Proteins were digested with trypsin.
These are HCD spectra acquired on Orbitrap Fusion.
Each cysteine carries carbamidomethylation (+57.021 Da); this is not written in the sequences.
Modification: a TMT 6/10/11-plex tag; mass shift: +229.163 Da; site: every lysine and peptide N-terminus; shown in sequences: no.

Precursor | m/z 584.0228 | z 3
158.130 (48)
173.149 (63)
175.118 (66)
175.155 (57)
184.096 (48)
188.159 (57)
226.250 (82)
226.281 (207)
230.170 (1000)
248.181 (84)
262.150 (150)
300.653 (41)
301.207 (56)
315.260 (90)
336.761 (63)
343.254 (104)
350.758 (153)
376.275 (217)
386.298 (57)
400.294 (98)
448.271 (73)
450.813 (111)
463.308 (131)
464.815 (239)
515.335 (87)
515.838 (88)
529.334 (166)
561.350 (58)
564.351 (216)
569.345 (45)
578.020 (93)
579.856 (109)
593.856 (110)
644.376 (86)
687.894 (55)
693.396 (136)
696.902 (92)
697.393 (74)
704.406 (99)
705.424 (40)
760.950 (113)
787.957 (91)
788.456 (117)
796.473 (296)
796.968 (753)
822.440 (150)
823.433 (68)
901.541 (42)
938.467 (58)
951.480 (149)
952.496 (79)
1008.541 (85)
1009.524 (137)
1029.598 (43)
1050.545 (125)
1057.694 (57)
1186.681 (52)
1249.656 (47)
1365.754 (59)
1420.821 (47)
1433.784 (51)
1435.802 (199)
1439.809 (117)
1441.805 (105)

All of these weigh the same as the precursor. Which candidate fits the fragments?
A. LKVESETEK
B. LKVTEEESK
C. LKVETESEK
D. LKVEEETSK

D fits best.

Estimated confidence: very high, 99%
Annotation:
230.170	cleaved tag
315.260	a1
343.254	b1
350.758	b2 2+
376.275	y1
400.294	b3 2+
463.308	y2
464.815	b4 2+
529.334	b5 2+
564.351	y3
578.020	p-H2O 3+
593.856	b6 2+
644.376	b7 2+
687.894	b8 2+
693.396	y4
704.406	y8 2+
822.440	y5
951.480	y6
1050.545	y7